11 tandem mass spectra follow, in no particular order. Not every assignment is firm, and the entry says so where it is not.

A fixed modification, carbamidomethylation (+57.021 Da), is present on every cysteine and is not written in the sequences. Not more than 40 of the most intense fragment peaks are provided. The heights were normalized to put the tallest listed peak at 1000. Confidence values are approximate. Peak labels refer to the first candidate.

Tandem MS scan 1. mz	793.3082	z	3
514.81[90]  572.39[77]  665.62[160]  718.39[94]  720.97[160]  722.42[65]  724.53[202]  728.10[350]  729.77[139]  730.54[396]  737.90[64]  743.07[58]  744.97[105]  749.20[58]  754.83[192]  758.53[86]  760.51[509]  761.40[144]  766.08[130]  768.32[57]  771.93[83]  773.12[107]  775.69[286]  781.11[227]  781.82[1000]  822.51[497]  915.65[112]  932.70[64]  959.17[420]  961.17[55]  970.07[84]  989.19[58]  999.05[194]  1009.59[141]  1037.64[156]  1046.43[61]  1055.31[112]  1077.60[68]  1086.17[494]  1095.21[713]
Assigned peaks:
514.81 → y10++
572.39 → y11++ +D
665.62 → y12++ +W
729.77 → y13++ +Q
822.51 → y15++ +AD
915.65 → y16++ +W
959.17 → y17++ +S
1009.59 → y18++ +T
1095.21 → y20++ +NG
730.54 → y20+++
737.90 → y14-H3PO4++
989.19 → y19-H3PO4++
1046.43 → y20-H3PO4++
932.70 → b17-H3PO4++
760.51 → parent-H3PO4+++
Putative IDs:
* (ac)-M(ox)NGTSWADQWDNSGDS(ph)AKGGR	0.55
* (ac)-M(ox)NGTSWADQWDNS(ph)GDSAKGGR	0.45
The site of the modification is ambiguous.

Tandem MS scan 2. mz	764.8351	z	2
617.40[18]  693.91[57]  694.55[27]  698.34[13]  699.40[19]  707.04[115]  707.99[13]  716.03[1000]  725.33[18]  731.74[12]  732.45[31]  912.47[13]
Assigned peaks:
732.45 → y6
699.40 → b6-H3PO4
716.03 → parent-H3PO4++
Putative IDs:
* RKETS(ph)DDEELAR	0.45
* RKET(ph)SDDEELAR	0.15
* other	0.40
The site of the modification is ambiguous.

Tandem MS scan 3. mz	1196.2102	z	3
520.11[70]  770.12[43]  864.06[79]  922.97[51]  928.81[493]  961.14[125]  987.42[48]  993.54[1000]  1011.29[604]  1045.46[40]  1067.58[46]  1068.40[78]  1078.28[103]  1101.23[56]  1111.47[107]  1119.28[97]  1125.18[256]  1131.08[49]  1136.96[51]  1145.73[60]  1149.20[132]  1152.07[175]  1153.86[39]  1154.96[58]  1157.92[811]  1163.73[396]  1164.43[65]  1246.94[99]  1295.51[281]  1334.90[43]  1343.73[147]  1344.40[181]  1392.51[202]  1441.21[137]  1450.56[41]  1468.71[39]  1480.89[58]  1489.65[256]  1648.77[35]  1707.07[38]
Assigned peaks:
520.11 → y8++
1011.29 → y16++
1067.58 → y17++ +L
1111.47 → y18++ +S
1154.96 → y19++ +S
1246.94 → y21++ +PS
1295.51 → y22++ +P
864.06 → y22+++
1343.73 → y23++ +P
1392.51 → y24++ +P
928.81 → y24+++
1441.21 → y25++ +P
1489.65 → y26++ +P
993.54 → y26+++
1707.07 → b30++
1145.73 → y19-H2O++
1334.90 → y23-H2O++
1045.46 → y28-H3PO4+++
1468.71 → b15-H3PO4
1164.43 → a11
1078.28 → y28+++ or b10-NH3
1163.73 → parent-H3PO4+++
Putative IDs:
* S(ph)TSSS(ph)PPPPPPSSSLPQQEQEQDQQQLPLRR	0.25
* STS(ph)SS(ph)PPPPPPSSSLPQQEQEQDQQQLPLRR	0.15
* STSS(ph)S(ph)PPPPPPSSSLPQQEQEQDQQQLPLRR	0.15
* ST(ph)SSS(ph)PPPPPPSSSLPQQEQEQDQQQLPLRR	0.05
* other	0.40
The site of the modification is ambiguous.

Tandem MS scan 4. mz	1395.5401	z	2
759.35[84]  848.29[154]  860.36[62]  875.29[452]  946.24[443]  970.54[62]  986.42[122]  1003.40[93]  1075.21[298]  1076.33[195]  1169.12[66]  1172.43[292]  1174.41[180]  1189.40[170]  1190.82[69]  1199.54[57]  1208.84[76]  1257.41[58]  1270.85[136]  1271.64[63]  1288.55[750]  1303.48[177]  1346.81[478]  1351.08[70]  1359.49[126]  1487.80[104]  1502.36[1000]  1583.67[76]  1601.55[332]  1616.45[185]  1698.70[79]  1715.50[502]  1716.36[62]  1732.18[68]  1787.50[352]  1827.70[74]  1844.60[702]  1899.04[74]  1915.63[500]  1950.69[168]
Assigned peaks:
875.29 → y8
946.24 → y9 +A
1075.21 → y10 +E
1174.41 → y11 +V
1303.48 → y12 +E
1502.36 → y14 +AQ
1601.55 → y15 +V
1787.50 → y16 +W
1950.69 → y17 +Y
1003.40 → b9
1189.40 → b10 +W
1288.55 → b11 +V
1359.49 → b12 +A
1487.80 → b13 +Q
1616.45 → b14 +E
1715.50 → b15 +V
1844.60 → b16 +E
1915.63 → b17 +A
848.29 → y9-H3PO4
1583.67 → y15-H2O
986.42 → b9-NH3
1172.43 → b10-NH3
1698.70 → b15-NH3
1827.70 → b16-NH3
1346.81 → parent-H3PO4++
1716.36 → b15 isotope
Putative IDs:
* VWGPDGNNYWVAQEVEAGDS(ph)DTDDA	0.65
* VWGPDGNNYWVAQEVEAGDSDT(ph)DDA	0.25
The site of the modification is ambiguous.

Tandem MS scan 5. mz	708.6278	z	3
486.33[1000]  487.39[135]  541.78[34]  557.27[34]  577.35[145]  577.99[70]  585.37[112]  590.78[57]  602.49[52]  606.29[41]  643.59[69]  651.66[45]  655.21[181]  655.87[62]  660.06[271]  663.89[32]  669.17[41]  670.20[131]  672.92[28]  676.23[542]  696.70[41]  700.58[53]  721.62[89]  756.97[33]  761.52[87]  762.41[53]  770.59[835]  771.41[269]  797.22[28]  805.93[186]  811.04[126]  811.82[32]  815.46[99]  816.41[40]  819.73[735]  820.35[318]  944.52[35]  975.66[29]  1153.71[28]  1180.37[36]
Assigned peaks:
486.33 → y4
585.37 → y5 +V
815.46 → y7 +DD
944.52 → y8 +E
602.49 → b5
1180.37 → b9
590.78 → b9++
655.21 → b10++ +E
770.59 → b12++ +DD
819.73 → b13++ +V
541.78 → b9-H3PO4++
606.29 → b10-H3PO4++
663.89 → b11-H3PO4++
721.62 → b12-H3PO4++
761.52 → b12-H2O++ or y12++
811.04 → b13-H2O++ or y13++
676.23 → parent-H3PO4+++
487.39 → y4 isotope
816.41 → y7 isotope
Putative IDs:
* RFAQVS(ph)S(ph)DEEDDVPITR	0.99
Chemical formula: C82H132N24O38P2

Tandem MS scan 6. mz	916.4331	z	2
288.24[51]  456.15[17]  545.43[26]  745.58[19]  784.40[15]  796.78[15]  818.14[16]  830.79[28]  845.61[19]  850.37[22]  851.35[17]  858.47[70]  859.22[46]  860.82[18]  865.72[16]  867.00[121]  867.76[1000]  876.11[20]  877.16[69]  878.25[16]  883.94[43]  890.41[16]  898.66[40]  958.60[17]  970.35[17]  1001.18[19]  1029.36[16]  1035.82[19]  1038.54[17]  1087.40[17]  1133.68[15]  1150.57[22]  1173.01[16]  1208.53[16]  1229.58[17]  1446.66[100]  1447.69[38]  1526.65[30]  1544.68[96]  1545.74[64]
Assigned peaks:
288.24 → y2 +IR
545.43 → y5 +AAD
1150.57 → y10
1544.68 → b13
456.15 → b4-H3PO4
1446.66 → b13-H3PO4
1526.65 → b13-H2O
867.76 → parent-H3PO4++
1447.69 → b13-H3PO4 isotope
1545.74 → b13 isotope
Putative IDs:
* TRS(ph)EQLYETVAADIR	0.85
* T(ph)RSEQLYETVAADIR	0.10
The site of the modification is ambiguous.
Chemical formula: C74H123N22O30P

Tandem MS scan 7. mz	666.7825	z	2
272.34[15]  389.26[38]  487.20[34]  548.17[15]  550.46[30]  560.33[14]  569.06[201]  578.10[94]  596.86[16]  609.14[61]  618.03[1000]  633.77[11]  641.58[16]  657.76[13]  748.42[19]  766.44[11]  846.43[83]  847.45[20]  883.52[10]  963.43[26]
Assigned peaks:
846.43 → y7
487.20 → b3 +YRS(ph)
748.42 → y7-H3PO4
389.26 → b3-H3PO4
963.43 → b8-H3PO4
618.03 → parent-H3PO4++
847.45 → y7 isotope
Putative IDs:
* YRS(ph)PPRGS(ph)PR	0.60
* other	0.40

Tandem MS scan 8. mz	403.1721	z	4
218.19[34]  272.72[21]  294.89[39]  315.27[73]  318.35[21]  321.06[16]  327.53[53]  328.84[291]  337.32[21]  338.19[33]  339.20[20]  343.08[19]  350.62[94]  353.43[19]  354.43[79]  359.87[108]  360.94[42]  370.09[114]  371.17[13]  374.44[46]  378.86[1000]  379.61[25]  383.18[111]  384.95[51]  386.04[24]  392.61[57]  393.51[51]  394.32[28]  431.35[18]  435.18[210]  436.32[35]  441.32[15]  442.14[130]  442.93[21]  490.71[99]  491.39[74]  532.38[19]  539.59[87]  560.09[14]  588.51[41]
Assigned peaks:
338.19 → y2 +YR
435.18 → y3 +P
442.14 → b7-H3PO4++
490.71 → b8-H3PO4++
539.59 → b8++ or b9-H3PO4++
378.86 → parent-H3PO4++++
436.32 → y3 isotope
Putative IDs:
* GRNYS(ph)RS(ph)PPPYR	0.85
* GRNY(ph)SRS(ph)PPPYR	0.10
The site of the modification is ambiguous.
Chemical formula: C63H98N22O24P2

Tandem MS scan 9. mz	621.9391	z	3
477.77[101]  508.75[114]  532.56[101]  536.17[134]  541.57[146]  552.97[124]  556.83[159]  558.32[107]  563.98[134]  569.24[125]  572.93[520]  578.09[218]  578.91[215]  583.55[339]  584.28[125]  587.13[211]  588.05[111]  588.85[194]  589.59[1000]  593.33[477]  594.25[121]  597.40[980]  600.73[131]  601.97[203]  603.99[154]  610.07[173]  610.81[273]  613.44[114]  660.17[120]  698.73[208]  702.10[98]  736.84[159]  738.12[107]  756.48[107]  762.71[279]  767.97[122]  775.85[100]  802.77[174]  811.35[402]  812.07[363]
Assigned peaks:
593.33 → y5
477.77 → y8++ +GHS(ph)
767.97 → y13++
811.35 → y14++ +S
552.97 → b10++
597.40 → y11-H3PO4++
589.59 → parent-H3PO4+++
594.25 → y5 isotope
Putative IDs:
* LESNEHSLGHS(ph)PSFSR	0.85
* other	0.15
Chemical formula: C75H115N24O30P

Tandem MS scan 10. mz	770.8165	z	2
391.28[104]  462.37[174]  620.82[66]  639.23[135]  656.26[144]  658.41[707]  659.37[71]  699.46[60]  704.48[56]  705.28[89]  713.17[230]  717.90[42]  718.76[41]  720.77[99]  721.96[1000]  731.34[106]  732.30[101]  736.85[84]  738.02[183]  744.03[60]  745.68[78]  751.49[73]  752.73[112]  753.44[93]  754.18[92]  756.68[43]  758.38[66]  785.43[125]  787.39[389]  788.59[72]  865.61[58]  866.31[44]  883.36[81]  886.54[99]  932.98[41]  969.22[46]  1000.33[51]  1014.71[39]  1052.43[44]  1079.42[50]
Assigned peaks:
391.28 → y3 +SER
462.37 → y4 +A
658.41 → y6 +PV
787.39 → y7 +E
886.54 → y8 +V
754.18 → b7
883.36 → b8 +E
1079.42 → b10 +PV
620.82 → y12-H3PO4++
656.26 → b7-H3PO4
785.43 → b8-H3PO4
866.31 → b8-NH3
1052.43 → b11-H3PO4
721.96 → parent-H3PO4++
659.37 → y6 isotope
788.59 → y7 isotope
Putative IDs:
* SDS(ph)NGNVEPVASER	0.80
* S(ph)DSNGNVEPVASER	0.20
The site of the modification is ambiguous.
Taxon: Arabidopsis thaliana

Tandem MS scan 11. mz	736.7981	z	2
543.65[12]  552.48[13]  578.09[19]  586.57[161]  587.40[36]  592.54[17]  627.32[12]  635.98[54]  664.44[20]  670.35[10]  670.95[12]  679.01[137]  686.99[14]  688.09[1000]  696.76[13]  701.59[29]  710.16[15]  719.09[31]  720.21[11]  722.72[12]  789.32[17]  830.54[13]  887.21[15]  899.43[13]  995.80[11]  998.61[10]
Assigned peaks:
586.57 → y5
701.59 → y6 +D
635.98 → y11++
998.61 → y9-H3PO4
688.09 → parent-H3PO4++
587.40 → y5 isotope
Putative IDs:
* SDSSVS(ph)EDGPKER	0.50
* SDSS(ph)VSEDGPKER	0.25
* SDS(ph)SVSEDGPKER	0.15
The site of the modification is ambiguous.

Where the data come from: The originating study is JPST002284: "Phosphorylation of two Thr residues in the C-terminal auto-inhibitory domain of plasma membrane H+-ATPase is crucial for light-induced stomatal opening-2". Sampled organism(s): Arabidopsis thaliana. The digest was prepared with trypsin. Source instrument: LTQ Orbitrap. MS2 resolution: low (0.5 m/z tolerance).